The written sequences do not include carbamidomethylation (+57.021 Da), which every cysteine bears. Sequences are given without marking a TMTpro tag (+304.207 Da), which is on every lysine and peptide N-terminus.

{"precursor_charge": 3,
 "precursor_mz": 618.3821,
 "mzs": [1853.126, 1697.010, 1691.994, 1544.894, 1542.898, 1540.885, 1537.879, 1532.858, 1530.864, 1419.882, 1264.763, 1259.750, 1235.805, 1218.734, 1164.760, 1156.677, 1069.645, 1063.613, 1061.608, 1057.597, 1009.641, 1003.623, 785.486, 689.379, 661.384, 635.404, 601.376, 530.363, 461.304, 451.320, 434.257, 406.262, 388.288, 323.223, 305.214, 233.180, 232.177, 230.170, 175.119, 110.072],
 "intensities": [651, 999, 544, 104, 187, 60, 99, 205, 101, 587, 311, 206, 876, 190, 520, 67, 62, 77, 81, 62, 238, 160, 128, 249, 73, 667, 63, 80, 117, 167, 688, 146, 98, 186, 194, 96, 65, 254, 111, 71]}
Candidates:
* EPSAPKPSK - 99%
Molecular formula: C65[13C]21H144N14[15N]6O23
Intensity explained: 53%
Bond coverage: 5 of 8
From protein: Caspase-14 (CASP14, A0A9F2R169)
Location: 96-104
Order not shown by the fragments: P2-S3, P5-K6, P7-S8
Annotated peaks: y6 at 1235.805 | b1 at 434.257 | y3 at 635.404 | prec at 1853.126 | y8 at 1419.882 | y5 at 1164.760 | b4 at 689.379 | whole tag at 305.214 | b6 at 1218.734 | y1 at 451.320 | a1 at 406.262 | internal-PSAPK at 785.486 | internal-PK at 530.363 | a4 at 661.384

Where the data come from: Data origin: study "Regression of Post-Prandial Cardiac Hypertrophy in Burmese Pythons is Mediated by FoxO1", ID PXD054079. The sample under study is from Python bivittatus. Experimental condition: material: heart ventricle tissue; mixed: pooled feeding timepoints (TMT multiplex). Digested with trypsin. The instrument used was Q Exactive HF-X. Fragments with a clear isotope pattern were recalculated as singly charged ions.